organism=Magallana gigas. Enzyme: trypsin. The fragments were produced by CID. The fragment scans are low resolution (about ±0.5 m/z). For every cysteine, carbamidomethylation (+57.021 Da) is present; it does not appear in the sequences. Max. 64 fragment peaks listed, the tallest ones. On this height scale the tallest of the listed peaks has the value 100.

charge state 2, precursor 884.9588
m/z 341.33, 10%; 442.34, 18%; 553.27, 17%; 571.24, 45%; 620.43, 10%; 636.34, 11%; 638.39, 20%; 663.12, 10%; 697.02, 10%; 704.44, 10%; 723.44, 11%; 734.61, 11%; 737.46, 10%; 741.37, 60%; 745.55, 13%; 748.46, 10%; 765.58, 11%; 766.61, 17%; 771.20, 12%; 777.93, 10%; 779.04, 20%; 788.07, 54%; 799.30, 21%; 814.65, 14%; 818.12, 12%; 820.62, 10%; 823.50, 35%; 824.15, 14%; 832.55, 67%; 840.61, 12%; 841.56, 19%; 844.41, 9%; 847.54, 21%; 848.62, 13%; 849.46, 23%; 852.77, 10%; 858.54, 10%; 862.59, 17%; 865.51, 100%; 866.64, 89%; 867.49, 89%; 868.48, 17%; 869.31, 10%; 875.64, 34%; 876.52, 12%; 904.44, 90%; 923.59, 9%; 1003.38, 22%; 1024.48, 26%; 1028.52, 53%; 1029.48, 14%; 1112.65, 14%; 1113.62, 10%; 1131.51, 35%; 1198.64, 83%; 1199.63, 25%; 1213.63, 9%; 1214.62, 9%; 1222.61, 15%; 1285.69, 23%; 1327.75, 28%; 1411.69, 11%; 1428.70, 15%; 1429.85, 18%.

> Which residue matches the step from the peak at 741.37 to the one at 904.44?
The distance between the peaks is 163.07, which fits the residue mass of tyrosine (Y), 163.06.

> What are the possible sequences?
LVQTPVQVYGLSGSYAS (confidence 99%)

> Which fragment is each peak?
865.51: b8; 904.44: y9; 1198.64: b11; 741.37: y8; 1028.52: b9; 571.24: y6; 1131.51: y11; 875.64: precursor-H2O²⁺; 1327.75: y13; 1199.63: b11 iso1; 1285.69: b12; 1003.38: y10; 847.54: b8-H2O; 638.39: b6; 1429.85: b14; 442.34: b4; 553.27: y6-H2O; 1428.70: y14; 1029.48: b9 iso1; 848.62: b8-H2O iso1; 1411.69: y14-NH3 or b14-H2O; 341.33: b3; 748.46: b7-H2O; 620.43: b6-H2O